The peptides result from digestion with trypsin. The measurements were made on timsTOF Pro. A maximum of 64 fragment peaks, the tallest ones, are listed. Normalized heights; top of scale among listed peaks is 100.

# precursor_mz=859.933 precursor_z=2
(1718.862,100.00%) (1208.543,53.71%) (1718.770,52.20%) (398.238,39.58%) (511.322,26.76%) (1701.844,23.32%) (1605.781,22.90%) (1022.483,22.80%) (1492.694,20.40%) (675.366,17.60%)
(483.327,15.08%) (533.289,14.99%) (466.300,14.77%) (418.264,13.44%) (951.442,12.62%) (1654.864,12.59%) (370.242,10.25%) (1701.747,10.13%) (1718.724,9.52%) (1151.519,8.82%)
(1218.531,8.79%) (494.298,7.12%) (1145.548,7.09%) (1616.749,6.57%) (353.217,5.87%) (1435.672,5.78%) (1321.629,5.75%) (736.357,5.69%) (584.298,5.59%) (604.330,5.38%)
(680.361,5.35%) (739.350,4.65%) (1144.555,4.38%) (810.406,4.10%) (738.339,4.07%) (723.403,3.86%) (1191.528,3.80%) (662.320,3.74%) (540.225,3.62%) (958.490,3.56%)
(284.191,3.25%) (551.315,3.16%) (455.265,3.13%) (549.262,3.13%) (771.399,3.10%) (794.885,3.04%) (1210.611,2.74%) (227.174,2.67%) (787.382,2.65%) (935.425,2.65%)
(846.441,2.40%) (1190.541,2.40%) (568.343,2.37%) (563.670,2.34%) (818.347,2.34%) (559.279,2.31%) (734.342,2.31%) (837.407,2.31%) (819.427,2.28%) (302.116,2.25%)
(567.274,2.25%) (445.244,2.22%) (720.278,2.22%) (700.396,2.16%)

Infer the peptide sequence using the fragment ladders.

Precursor: m/z 859.933; charge: 2+; neutral mass: 1717.851 Da.

y series read C-terminus first; origin at water plus a proton (19.018):
y? 418.264: +399.246 = a gap, not read here
y? 533.289: +115.025 = D
y? 604.330: +71.041 = A
y? 675.366: +71.036 = A
y? 951.442: +276.076 = a gap (could be E + M(+15.99), in either order)
y? 1022.483: +71.041 = A
y? 1151.519: +129.036 = E
y? 1208.543: +57.024 = G
y? 1321.629: +113.086 = L/I
y? 1435.672: +114.043 = N
y? 1492.694: +57.022 = G
y? 1605.781: +113.087 = L/I
Gap from the last y ion to MH+: 113.08 = L/I

Take a proton (1.007) as the start and read the b series from the N-terminus:
b2 227.174: +226.167 = a mass that would fit L/I + L/I
b4 398.238: +171.064 = a gap (could be G + N, in either order)
b5 511.322: +113.084 = L/I
b6 568.343: +57.021 = G

Result: LLGNLGEA(276.076 Da)AAD(399.246 Da), incomplete where a mass is shown. Leu and Ile weigh the same, so both are written L.

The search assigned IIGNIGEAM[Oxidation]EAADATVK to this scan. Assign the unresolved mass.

M[Oxidation]E weighs 276.078, for the gap of 276.076.
ATVK weighs 399.248, for the gap of 399.246.
The peptide's calculated mass is 1717.856 Da.

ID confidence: secure, 99%
Peak annotations:
m/z 227.17: b2
m/z 370.24: a4
m/z 398.24: b4
m/z 418.26: y4
m/z 483.33: a5
m/z 494.30: b5-NH3
m/z 511.32: b5
m/z 533.29: y5
m/z 551.32: b6-NH3
m/z 568.34: b6
m/z 604.33: y6
m/z 675.37: y7
m/z 680.36: b7-NH3
m/z 738.34: y15-NH3 2+
m/z 787.38: y8-NH3
m/z 794.89: y16-NH3 2+
m/z 951.44: y9
m/z 1022.48: y10
m/z 1151.52: y11
m/z 1190.54: y12-H2O
m/z 1191.53: y12-NH3
m/z 1208.54: y12
m/z 1321.63: y13
m/z 1435.67: y14
m/z 1492.69: y15
m/z 1605.78: y16
m/z 1718.86: parent